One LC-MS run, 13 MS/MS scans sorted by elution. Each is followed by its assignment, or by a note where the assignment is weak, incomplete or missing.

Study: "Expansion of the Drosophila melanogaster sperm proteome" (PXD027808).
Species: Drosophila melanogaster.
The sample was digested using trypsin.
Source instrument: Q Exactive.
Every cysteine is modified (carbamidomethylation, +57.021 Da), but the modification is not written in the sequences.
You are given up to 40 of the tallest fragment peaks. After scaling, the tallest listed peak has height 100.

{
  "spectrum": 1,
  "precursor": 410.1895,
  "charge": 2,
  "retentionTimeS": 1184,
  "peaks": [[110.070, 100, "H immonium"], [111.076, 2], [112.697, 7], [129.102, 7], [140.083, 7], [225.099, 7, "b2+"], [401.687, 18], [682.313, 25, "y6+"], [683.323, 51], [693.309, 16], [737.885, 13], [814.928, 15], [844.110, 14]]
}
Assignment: HSEYAGR - 0.60

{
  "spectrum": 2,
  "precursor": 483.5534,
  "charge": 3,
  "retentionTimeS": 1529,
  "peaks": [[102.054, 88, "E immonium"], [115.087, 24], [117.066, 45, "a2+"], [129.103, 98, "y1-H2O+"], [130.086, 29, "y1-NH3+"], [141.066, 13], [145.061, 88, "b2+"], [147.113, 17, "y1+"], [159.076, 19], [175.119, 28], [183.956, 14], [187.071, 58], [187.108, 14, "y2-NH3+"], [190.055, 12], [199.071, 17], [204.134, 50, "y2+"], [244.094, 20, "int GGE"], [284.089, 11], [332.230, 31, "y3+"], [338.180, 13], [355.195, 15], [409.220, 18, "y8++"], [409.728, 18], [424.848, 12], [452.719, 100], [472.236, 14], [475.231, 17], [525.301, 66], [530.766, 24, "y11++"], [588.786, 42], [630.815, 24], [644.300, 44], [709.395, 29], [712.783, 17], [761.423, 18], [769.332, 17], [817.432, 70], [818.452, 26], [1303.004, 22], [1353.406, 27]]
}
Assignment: SGEDGGEGGEEIKGK - 0.90
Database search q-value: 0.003

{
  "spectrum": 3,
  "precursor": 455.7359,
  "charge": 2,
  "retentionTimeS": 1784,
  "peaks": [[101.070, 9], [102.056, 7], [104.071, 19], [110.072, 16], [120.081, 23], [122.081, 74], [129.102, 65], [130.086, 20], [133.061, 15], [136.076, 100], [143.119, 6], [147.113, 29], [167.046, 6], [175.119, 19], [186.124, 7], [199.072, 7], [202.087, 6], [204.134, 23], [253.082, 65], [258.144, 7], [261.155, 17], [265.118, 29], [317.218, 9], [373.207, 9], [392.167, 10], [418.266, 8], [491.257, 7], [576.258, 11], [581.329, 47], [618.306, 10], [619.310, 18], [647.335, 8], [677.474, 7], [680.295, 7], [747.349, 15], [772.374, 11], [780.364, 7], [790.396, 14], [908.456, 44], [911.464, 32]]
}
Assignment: not identified

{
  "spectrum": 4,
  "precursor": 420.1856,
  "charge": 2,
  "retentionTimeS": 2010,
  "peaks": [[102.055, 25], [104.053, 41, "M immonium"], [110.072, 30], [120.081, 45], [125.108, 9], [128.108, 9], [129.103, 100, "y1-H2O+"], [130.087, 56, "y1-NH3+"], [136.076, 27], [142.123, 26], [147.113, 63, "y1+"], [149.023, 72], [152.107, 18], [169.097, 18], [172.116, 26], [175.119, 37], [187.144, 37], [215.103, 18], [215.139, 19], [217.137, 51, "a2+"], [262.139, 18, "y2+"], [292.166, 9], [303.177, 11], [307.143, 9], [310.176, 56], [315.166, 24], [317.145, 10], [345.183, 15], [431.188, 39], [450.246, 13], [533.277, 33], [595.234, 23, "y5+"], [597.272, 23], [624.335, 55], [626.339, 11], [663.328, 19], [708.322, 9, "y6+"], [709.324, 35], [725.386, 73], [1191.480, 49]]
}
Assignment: MIDSMDK - 0.80

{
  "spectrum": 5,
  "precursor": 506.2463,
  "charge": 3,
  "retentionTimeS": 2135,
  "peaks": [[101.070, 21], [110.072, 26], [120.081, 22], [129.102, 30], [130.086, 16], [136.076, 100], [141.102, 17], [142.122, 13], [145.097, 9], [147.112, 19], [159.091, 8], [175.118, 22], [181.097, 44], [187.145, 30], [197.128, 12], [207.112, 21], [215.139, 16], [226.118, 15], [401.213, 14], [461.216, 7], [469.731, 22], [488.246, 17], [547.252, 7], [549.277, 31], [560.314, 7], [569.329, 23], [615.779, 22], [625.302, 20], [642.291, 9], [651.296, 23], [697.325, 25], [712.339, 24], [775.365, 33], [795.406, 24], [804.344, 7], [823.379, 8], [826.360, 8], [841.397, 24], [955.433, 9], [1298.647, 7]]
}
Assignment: no confident match

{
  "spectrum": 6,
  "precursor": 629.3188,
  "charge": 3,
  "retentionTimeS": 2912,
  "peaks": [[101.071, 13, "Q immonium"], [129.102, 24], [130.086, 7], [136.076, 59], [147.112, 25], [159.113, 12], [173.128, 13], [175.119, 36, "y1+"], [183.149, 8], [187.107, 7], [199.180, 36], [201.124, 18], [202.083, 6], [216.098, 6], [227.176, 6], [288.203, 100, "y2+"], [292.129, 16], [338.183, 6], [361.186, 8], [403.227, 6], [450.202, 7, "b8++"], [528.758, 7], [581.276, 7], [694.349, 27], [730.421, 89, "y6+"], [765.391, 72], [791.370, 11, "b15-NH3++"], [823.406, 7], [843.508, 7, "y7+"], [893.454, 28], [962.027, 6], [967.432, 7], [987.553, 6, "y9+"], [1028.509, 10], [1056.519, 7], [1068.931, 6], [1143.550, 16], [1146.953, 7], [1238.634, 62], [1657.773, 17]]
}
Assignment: DKSHSQTDGSLTNNLLR - 0.90
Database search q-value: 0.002
Further peaks fit a co-eluting peptide: LSYQAYQVER (2+, m/z 628.82): b2+ 201.124, y3+ 403.227, y5+ 694.349, y6+ 765.391, y7+ 893.454, y8+ 1056.519, y9+ 1143.550

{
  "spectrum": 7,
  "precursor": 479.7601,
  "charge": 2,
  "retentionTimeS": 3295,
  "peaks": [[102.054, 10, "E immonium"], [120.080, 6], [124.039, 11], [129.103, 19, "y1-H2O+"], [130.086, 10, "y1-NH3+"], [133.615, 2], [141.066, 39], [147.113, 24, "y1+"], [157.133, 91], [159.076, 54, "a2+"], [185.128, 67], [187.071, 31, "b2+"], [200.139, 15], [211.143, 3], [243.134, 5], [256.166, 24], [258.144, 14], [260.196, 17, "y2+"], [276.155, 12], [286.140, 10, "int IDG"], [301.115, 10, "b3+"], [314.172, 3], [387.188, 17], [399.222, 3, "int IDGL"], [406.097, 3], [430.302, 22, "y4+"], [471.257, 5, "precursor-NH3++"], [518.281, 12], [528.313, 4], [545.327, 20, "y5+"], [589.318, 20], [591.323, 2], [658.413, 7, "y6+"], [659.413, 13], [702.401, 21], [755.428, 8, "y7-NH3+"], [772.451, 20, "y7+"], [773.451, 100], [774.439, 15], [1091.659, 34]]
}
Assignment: GENIDGLLK - 0.90
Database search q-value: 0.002
Further peaks fit a co-eluting peptide: ALALALEEK (2+, m/z 479.28): b2+ 185.128, b3+ 256.166, y2+ 276.155, y4+ 518.281, y5+ 589.318, y6+ 702.401

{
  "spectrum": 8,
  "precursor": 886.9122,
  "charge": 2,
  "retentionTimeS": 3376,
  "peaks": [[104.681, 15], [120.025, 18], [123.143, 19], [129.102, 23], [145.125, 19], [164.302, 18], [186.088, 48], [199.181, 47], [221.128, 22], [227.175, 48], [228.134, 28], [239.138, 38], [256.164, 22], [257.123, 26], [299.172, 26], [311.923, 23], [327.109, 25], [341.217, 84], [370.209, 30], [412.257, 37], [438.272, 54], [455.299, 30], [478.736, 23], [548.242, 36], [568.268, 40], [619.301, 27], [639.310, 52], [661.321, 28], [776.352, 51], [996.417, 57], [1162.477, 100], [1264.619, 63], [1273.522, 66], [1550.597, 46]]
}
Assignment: not identified

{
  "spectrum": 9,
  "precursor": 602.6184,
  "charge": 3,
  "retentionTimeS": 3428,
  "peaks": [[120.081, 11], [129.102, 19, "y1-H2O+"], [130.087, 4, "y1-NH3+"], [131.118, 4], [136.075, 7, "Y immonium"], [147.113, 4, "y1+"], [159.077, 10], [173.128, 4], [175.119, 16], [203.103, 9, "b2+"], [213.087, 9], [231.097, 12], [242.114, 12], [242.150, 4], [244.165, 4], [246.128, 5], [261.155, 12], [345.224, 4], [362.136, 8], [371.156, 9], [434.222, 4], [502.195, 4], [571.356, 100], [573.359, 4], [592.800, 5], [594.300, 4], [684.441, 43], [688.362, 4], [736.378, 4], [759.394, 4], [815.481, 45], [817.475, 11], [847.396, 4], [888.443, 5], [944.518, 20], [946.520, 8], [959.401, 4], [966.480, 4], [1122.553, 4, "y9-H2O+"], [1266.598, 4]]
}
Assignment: TTNYDAEKAWNDHLK - 0.50
Further peaks fit a co-eluting peptide: SATEMLPVTVR (2+, m/z 602.32): b2+ 159.077, y1+ 175.119, y5+ 571.356, y6+ 684.441, y7+ 815.481, y8+ 944.518

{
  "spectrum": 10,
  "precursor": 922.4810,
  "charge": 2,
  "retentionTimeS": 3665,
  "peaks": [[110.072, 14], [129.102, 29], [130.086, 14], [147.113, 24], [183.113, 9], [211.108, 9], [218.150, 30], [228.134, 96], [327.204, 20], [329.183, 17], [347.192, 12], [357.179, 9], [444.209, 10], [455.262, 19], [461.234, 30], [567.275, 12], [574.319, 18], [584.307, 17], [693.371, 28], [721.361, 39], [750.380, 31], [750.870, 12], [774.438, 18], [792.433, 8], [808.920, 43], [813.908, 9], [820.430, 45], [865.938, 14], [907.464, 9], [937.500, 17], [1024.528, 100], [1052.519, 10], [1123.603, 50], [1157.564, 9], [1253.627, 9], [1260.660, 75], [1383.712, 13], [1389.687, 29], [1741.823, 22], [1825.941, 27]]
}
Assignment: not identified

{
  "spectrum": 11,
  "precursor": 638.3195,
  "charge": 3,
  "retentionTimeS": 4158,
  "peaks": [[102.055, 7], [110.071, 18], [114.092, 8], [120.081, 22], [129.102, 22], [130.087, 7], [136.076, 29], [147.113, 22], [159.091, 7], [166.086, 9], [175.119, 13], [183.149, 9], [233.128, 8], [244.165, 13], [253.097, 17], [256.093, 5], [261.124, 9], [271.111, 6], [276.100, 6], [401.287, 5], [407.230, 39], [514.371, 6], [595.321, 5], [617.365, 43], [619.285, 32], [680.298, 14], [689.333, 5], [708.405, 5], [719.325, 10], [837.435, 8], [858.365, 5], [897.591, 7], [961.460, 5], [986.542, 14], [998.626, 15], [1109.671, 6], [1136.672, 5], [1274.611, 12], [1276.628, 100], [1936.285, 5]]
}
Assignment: unknown

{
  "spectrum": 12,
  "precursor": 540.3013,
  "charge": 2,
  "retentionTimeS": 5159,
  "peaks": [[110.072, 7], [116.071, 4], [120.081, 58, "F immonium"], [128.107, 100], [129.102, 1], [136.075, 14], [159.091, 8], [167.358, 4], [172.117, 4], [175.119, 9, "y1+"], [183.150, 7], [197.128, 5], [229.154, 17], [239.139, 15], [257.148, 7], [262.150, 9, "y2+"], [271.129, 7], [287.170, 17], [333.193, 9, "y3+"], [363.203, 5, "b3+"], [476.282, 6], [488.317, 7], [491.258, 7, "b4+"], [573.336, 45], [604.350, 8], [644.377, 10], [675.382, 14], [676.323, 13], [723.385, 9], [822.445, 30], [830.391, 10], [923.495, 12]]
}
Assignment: SKFQKAGASR - 0.65

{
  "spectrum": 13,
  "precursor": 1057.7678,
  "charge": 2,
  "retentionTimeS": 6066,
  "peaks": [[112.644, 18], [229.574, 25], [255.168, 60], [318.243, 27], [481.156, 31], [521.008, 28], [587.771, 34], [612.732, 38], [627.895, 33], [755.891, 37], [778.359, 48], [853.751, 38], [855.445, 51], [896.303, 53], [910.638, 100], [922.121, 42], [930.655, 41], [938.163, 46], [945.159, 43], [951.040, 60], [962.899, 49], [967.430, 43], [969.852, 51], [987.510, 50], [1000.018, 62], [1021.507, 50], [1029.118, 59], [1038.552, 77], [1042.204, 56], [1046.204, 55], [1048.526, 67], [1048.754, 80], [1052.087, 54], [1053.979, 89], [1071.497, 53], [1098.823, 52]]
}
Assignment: no reliable match